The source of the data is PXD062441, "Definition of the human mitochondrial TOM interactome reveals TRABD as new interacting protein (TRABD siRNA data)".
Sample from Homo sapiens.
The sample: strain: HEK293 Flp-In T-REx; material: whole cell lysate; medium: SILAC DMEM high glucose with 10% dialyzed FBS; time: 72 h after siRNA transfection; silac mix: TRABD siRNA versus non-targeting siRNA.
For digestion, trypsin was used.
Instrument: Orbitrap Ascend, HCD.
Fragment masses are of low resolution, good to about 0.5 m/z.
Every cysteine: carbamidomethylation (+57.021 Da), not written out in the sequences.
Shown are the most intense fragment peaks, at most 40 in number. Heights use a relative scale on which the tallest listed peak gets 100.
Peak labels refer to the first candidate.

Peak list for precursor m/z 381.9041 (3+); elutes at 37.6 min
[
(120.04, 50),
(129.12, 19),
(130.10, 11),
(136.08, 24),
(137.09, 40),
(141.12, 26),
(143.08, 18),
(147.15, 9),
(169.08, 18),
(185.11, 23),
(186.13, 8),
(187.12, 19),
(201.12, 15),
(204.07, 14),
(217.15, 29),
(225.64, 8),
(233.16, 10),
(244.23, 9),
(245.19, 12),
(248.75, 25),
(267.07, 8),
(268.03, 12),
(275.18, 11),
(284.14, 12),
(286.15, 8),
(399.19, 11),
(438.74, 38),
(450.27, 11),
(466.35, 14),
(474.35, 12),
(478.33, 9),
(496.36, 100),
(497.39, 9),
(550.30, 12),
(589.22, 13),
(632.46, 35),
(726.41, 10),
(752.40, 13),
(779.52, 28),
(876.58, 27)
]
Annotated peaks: 185.11 [y1 +R(+10)]; 286.15 [y2 +T]; 399.19 [y3 +I]; 496.36 [y4 +P]; 248.75 [y4²⁺]; 632.46 [y5 +K(+8)]; 779.52 [y6 +F]; 876.58 [y7 +P]; 438.74 [y7²⁺]; 474.35 [y8²⁺ +A]; 478.33 [y4-H2O]; 169.08 [a2]; 120.04 [imm F]; 497.39 [y4+i]
Best hit: VPAPFK(+8)PITR(+10)
ID confidence: very high
Mods: a heavy SILAC label on K6 and a heavy SILAC label on R10
Molecular formula: C42[13C]12H88N8[15N]6O12
Monoisotopic mass: 1142.6931 Da
Share of listed intensity explained: 50%
Protein: Large ribosomal subunit protein uL16m (MRPL16, Q9NX20)
Protein positions: 124-133